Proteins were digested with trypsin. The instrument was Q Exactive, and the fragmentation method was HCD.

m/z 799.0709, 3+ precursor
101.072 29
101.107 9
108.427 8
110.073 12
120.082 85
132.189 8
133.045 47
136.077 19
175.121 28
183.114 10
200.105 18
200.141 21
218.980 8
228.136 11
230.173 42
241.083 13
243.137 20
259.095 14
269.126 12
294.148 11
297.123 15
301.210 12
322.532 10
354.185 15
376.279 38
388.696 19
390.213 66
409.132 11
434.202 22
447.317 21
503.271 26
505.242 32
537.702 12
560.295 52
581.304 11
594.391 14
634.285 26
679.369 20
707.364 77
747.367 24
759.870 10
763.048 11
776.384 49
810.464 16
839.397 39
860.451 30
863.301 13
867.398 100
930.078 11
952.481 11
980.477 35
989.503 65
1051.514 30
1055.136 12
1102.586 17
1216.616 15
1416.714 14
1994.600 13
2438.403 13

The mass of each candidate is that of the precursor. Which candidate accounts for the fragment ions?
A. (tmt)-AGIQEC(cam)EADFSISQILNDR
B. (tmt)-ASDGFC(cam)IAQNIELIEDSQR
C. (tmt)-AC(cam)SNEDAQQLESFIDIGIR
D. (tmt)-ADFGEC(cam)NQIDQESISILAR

B ((tmt)-ASDGFC(cam)IAQNIELIEDSQR). Matching b and y ions: 2 for A, 16 for B, 2 for C and 2 for D.

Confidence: 99%
Peaks accounted for: 101.072 is Imm-Q, 120.082 is Imm-F, 133.045 is Imm-C(cam), 175.121 is y1, 200.105 is internal AQ, 200.141 is internal NI-CO, 228.136 is internal NI, 230.173 is tag ion, 243.137 is internal IE, 301.210 is b1, 390.213 is y3, 503.271 is b3, 505.242 is y4, 560.295 is b4, 634.285 is y5, 679.369 is a5, 707.364 is b5, 747.367 is y6, 839.397 is a6, 860.451 is y7, 867.398 is b6, 952.481 is a7, 980.477 is b7, 989.503 is y8, 1051.514 is b8, 1102.586 is y9, 1216.616 is y10